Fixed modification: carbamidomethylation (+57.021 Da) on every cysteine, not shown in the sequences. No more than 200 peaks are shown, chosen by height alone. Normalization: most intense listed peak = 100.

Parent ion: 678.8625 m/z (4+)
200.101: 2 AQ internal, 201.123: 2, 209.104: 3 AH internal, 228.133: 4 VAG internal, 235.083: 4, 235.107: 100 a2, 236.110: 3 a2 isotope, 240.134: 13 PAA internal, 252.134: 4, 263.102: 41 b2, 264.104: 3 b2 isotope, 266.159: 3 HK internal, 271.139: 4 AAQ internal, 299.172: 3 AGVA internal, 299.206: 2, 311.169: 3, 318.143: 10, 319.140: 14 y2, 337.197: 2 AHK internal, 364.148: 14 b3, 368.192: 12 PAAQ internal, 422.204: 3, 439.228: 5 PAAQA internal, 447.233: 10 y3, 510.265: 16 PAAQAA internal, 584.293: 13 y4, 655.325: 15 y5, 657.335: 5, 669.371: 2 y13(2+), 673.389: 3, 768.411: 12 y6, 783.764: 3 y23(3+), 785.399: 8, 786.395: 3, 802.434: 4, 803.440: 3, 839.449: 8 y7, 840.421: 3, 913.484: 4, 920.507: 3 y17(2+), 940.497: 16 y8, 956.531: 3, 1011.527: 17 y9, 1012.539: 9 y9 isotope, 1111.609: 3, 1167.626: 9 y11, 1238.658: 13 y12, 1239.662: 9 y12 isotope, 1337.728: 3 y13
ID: DFTPAAQAAFQKVVAGVATALAHKYH
Est. probability: 99%
Lower-ranked matches: -
Bonds covered: 14 of 25
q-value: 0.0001
Observed mass: 2711.421 Da

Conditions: Protein cleavage by trypsin. MS used: Q Exactive Plus.